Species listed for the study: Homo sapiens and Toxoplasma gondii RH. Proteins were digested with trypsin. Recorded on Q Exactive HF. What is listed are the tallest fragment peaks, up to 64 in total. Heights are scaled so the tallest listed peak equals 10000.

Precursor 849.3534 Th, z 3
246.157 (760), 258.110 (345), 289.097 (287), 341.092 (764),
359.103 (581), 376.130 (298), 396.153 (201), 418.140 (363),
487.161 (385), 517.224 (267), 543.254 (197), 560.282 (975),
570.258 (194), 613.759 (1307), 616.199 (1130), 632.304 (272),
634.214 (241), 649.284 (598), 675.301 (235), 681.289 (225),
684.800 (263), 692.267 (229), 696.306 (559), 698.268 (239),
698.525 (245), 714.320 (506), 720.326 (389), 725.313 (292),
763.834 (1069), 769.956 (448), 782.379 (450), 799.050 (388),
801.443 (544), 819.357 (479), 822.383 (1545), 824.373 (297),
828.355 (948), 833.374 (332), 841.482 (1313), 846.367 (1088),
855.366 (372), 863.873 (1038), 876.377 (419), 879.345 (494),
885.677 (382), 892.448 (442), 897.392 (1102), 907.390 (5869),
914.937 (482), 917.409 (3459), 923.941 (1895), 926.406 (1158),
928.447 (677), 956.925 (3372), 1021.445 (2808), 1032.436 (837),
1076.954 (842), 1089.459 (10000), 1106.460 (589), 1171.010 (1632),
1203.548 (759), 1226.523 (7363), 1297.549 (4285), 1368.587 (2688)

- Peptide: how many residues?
  Residues: 25.

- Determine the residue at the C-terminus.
  Arginine (R).

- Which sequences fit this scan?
  * ESC(cam)QEVSAESAAAHGDAGNDQADAR	99%

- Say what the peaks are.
  y2 +AR = 246.157 | y5 +QAD = 560.282 | y6 +D = 675.301 | y8 +GN = 846.367 | y9 +A = 917.409 | y10 +D = 1032.436 | y11 +G = 1089.459 | y12 +H = 1226.523 | y12++ = 613.759 | y13 +A = 1297.549 | y13++ = 649.284 | y14 +A = 1368.587 | y14++ = 684.800 | y15++ +A = 720.326 | y16++ +S = 763.834 | y17++ +E = 828.355 | y18++ +A = 863.873 | y19++ +S = 907.390 | y20++ +V = 956.925 | y21++ +E = 1021.445 | b5 = 634.214 | y5-NH3 = 543.254 | y17-H2O++ = 819.357 | y18-NH3++ = 855.366 | y22-NH3++ = 1076.954 | b3-H2O = 359.103 | b4-H2O = 487.161 | b5-H2O = 616.199 | QE internal = 258.110 | C(cam)Q internal = 289.097 | SC(cam)Q internal = 376.130 | C(cam)QE internal = 418.140

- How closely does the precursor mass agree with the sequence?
  Calc. m/z 849.3530, error +0.5 ppm.

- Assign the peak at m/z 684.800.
  That's y14++ at m/z 684.800, in other words the last 14 residues (AAHGDAGNDQADAR), charge 2+.